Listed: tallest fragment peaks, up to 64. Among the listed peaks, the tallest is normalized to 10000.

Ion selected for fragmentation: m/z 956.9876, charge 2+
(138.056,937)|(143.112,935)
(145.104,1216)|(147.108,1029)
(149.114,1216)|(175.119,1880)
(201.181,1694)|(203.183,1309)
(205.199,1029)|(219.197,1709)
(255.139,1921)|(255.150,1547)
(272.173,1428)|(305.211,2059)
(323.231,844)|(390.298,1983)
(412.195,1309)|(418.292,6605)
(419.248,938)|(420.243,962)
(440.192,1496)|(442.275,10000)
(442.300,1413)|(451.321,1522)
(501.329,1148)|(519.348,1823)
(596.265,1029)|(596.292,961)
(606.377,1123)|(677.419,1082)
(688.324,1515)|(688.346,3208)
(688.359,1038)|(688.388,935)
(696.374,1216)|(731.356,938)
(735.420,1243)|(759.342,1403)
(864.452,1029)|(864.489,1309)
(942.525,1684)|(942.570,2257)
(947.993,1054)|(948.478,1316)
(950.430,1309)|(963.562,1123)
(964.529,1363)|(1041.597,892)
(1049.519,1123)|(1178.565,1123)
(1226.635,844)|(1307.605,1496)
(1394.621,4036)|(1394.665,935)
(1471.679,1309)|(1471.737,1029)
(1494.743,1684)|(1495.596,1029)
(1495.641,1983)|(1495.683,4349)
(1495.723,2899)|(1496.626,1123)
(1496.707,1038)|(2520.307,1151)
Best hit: [iTRAQ8plex]-LTSEEVFDMDGIPR
Confidence: very strong, 99%
Alternatives: -
Modifications: an iTRAQ 8-plex tag on the N-terminus
Elemental formula: C76[13C]7H133N20[15N]O28S
Error: +2.7 ppm
Intensity explained: 48%
Bonds covered: 10 of 13
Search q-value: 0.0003
Protein's organism: Felis catus
Observed mass: 1911.961 Da
Peaks accounted for:
- y4, 442.275
- b1, 418.292
- y13, 1495.683
- y12, 1394.621
- y6, 688.346
- cleaved tag, 305.211
- a1, 390.298
- y1, 175.119
- b2, 519.348
- y11, 1307.605
- y2, 272.173
- parent-NH3++, 948.478
- y8, 950.430
- b10, 1471.679
- b4, 735.420
- b2-H2O, 501.329
- b3, 606.377
- y9, 1049.519
- y10, 1178.565
- parent-H2O++, 947.993
- b5, 864.452

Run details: The sample analysed here came from Felis catus. Conditions of this sample: time: 7 days post-infection. Enzyme: trypsin. The instrument was TripleTOF 5600.